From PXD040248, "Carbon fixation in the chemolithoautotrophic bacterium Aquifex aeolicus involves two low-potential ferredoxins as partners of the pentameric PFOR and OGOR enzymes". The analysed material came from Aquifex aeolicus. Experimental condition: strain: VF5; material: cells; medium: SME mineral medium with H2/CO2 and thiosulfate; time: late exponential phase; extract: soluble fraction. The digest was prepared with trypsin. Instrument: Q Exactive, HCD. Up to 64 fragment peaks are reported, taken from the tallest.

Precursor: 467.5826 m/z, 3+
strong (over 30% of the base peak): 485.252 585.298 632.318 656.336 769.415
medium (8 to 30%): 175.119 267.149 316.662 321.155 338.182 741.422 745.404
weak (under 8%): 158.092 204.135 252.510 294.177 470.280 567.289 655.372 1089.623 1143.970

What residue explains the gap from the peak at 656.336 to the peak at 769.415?
Observed 113.079, residue mass 113.084, matched to leucine or isoleucine (L/I).

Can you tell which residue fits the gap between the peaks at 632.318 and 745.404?
Between the peaks lies a gap of 113.086, matching leucine or isoleucine (L/I), for which the residue mass is 113.084.

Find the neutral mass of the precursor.
1399.726 Da, found by subtracting 1.00728 from the m/z and multiplying the difference by 3.

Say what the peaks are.
y1	175.119
y2	338.182
y3	485.252
y4	632.318
y4++	316.662
y5	745.404
b5	585.298
b6	656.336
b7	769.415
y1-NH3	158.092
y2-NH3	321.155
b5-H2O	567.289
a7	741.422

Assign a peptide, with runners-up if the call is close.
ARLEDALFFYR
Match probability: 0.99

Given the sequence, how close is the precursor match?
From the calculated m/z, 467.5822, an error of +0.8 ppm follows.